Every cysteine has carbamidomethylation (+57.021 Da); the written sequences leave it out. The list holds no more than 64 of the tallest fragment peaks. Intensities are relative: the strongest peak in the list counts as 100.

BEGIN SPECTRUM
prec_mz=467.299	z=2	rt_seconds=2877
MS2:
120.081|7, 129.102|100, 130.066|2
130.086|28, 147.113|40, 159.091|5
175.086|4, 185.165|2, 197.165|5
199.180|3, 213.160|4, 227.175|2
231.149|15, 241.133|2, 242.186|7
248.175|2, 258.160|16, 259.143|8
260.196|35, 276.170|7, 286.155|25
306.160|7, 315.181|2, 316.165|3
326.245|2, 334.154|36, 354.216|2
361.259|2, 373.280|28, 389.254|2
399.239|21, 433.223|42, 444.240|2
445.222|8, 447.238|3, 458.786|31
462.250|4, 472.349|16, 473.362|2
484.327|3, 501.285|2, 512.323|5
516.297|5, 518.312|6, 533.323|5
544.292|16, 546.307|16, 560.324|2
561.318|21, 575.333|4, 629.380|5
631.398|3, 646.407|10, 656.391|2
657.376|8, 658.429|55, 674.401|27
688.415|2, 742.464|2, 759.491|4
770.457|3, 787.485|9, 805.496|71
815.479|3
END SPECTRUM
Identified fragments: y1 = 147.113, y2 = 260.196, y3 = 373.280, y4 = 472.349, y5 = 658.429, y6 = 805.496, b2 = 276.170, b3 = 462.250, b4 = 561.318, b5 = 674.401, b6 = 787.485, y1-18 = 129.102, y1-17 = 130.086, y2-18 = 242.186, b2-18 = 258.160, b2-17 = 259.143, b3-18 = 444.240, b3-17 = 445.222, b4-17 = 544.292, b5-18 = 656.391, b5-17 = 657.376, b6-17 = 770.457, a2 = 248.175, a4 = 533.323, a5 = 646.407, a6 = 759.491, prec-17^2 = 458.786, internal VI-28 = 185.165, internal IL-28 = 199.180, internal VI = 213.160, internal IL = 227.175, internal WV = 286.155, internal FW-28 = 306.160, internal VIL = 326.245, internal FW = 334.154, internal WVI = 399.239, internal FWV = 433.223, internal WVIL = 512.323, internal FWVI = 546.307, immonium F = 120.081, immonium W = 159.091
Peptide: KFWVILK
Match confidence: confident, 99%
Runners-up: none close
Chemical formula: C49H76N10O8
Monoisotopic mass: 932.5848 Da
Backbone bonds with an ion: 6 of 6
Precursor neutral mass: 932.583 Da
Residues the ladder does not order: none

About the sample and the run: Sample organism: Homo sapiens. Digestion protease: trypsin. Ion dissociation was performed by HCD.